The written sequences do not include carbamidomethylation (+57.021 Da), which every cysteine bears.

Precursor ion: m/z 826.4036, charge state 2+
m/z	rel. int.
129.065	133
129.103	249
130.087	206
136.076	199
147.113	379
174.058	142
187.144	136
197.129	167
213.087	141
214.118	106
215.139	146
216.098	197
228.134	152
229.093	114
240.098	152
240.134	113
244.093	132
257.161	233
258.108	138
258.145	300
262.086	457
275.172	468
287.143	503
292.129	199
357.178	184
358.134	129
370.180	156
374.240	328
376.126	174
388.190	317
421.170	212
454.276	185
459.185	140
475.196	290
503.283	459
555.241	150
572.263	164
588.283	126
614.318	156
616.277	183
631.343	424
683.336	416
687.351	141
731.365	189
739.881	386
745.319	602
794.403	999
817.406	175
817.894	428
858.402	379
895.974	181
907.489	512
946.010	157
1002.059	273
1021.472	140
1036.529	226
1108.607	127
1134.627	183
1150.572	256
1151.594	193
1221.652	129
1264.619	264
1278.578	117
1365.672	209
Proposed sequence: (+42.01)-MLTNNEIYQEVQK
Confidence: near certain
Calculated monoisotopic mass: 1650.7923 Da; Precursor mass error: +0.2 ppm; Explained intensity: 79%; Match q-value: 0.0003; Organism: Dictyostelium discoideum; Neutral mass: 1650.793 Da; Residues the ladder does not order: none
Identified fragments: 129.103 (y1-18), 130.087 (y1-17), 136.076 (imm(Y)), 147.113 (y1), 174.058 (b1), 187.144 (int. LT-28), 197.129 (int. LT-18), 215.139 (int. LT), 216.098 (int. TN), 228.134 (int. VQ), 229.093 (int. NN), 240.098 (int. QE-18), 244.093 (int. NE), 257.161 (y2-18), 258.108 (int. QE), 258.145 (y2-17), 275.172 (y2), 287.143 (b2), 292.129 (int. YQ), 357.178 (int. NEI), 358.134 (int. NNE), 370.180 (b3-18), 374.240 (y3), 388.190 (b3), 421.170 (int. YQE), 459.185 (int. TNNE), 503.283 (y4), 588.283 (a5), 614.318 (y5-17), 616.277 (b5), 631.343 (y5), 683.336 (y11^2+), 731.365 (y12-17^2+), 739.881 (y12^2+), 745.319 (b6), 794.403 (y6), 817.406 (prec-18^2+), 817.894 (prec-17^2+), 858.402 (b7), 907.489 (y7), 1021.472 (b8), 1036.529 (y8), 1150.572 (y9), 1264.619 (y10), 1278.578 (b10), 1365.672 (y11)

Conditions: The sample was taken from Dictyostelium discoideum. Conditions of this sample: strain: AX3; genotype: wild type; treatment: immunoprecipitation with anti-O-Ser-fucose antibody; extract: anti-FOS immunoprecipitate. Digestion was done with trypsin. Acquired on Q Exactive Plus with HCD.